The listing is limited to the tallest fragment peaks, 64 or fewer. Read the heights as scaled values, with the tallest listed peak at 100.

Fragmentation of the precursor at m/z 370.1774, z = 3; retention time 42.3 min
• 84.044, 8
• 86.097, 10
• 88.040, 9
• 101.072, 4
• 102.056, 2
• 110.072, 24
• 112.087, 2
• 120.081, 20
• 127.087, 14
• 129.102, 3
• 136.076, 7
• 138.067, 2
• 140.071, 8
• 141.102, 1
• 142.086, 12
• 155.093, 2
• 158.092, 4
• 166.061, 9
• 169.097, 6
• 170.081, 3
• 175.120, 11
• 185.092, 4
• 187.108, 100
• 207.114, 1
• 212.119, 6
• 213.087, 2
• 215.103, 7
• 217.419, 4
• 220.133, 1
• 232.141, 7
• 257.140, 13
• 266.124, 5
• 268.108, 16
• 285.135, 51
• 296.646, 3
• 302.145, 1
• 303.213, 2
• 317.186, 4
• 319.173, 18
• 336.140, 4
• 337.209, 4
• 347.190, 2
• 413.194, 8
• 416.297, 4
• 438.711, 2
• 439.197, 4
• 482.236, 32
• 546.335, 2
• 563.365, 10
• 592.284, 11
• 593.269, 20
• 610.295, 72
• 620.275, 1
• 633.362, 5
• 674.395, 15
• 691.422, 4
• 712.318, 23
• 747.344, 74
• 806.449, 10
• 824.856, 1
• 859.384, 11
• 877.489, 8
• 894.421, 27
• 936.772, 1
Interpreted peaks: 187.11 is a2, 610.30 is y5, 285.14 is FH internal, 482.24 is y4, 894.42 is y7, 110.07 is imm(H), 120.08 is imm(F), 593.27 is y5-NH3, 319.17 is y3, 257.14 is FH-CO internal, 175.12 is y1, 859.38 is b7-H2O, 592.28 is y5-H2O, 88.04 is a1, 413.19 is FHQ internal, 84.04 is imm(Q-NH3), 136.08 is imm(Y), 215.10 is b2, 232.14 is y2, 266.12 is HQ internal, 101.07 is imm(Q), 158.09 is y1-NH3, 439.20 is b7^2, 296.65 is y5-H2O^2, 112.09 is imm(R-NH3), 438.71 is y7-H2O^2, 302.15 is y3-NH3
Likeliest peptide: DVFHQYSGR
Reliability: almost certain, 99%
Next best: none close
Molecular formula: C49H69N15O15; Monoisotopic mass: 1107.5098 Da; Precursor error: +0.6 ppm; Intensity explained: 63%; Cleavages seen: 6 of 8; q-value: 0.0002; Protein match: Protein S100-B (S100B, P04271); Location: 13-21; Order not shown by the fragments: D1-V2, F3-H4

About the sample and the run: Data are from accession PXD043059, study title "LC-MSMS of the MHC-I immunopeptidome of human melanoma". The sample is from Homo sapiens. Experimental condition: extract: MHC class I immunoprecipitated peptides. The analysis was done without digesting the sample with a protease. Data acquired on orbitrap.